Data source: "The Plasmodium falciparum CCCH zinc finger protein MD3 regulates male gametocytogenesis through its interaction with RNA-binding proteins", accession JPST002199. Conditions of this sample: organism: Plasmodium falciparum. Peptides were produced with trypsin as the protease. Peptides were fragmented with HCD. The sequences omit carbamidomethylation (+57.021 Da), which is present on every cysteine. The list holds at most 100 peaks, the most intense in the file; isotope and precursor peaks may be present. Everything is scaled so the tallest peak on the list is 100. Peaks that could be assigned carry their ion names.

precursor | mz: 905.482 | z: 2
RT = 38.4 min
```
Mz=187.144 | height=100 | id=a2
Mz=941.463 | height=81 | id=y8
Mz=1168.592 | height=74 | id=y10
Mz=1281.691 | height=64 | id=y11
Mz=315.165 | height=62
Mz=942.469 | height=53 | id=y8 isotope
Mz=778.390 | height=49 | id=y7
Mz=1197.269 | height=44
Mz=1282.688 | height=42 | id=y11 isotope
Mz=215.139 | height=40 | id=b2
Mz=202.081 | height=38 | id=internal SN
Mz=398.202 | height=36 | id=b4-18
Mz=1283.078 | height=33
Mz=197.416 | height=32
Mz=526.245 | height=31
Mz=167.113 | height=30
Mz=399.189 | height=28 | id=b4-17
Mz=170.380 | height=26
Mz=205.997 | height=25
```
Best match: TISNLLNIYTSQESVK
Certainty: 0.90
Modified residues: none | Theoretical neutral mass: 1808.9520 Da | Explained intensity: 68% | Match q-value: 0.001